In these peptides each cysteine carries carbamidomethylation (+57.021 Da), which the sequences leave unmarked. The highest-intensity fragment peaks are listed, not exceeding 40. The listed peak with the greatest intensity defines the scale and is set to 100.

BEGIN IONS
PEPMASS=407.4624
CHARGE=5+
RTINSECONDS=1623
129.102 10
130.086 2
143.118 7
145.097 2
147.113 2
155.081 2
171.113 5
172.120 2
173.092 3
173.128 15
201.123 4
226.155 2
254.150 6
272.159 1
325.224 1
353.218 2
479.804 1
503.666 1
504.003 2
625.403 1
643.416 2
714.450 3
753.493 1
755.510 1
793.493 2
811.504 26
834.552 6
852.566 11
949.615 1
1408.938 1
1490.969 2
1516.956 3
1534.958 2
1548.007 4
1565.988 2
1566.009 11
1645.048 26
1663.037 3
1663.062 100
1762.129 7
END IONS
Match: VATVPGTLKKKVPAGPKTLK
Confidence: good, 90%
Theoretical neutral mass: 2032.2772 Da
Mass error: -0.8 ppm
Intensity explained: 89%
Backbone bonds with an ion: 9 of 19
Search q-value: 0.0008
Species: Mus musculus
Order not shown by the fragments: V1-A2, T7-V12, G15-L19
Fragment annotation: y1 +K (147.113), y6 (643.416), y7 +A (714.450), y8 +P (811.504), y14³⁺ (503.666), y15 +G (1566.009), y16 +P (1663.062), y17 +V (1762.129), b2 +VA (171.113), b3 +T (272.159), y1-H2O (129.102), y1-NH3 (130.086), y3-H2O²⁺ (172.120), y6-H2O (625.403), y8-H2O (793.493), y14-H2O (1490.969), y15-H2O (1548.007), y16-H2O (1645.048), b3-H2O (254.150), b4-H2O (353.218), a2 (143.118), internal AT-CO (145.097), internal PG (155.081), internal AT (173.092), internal TV-CO (173.128), internal TV (201.123), internal PK (226.155), internal KVP (325.224), y14³⁺ 13C (504.003)

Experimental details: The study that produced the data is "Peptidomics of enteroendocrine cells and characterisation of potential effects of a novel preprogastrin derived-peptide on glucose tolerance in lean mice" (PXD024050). Organism of origin: Mus musculus. The samples were not digested with a protease. The experiment used Q Exactive as its mass spectrometer.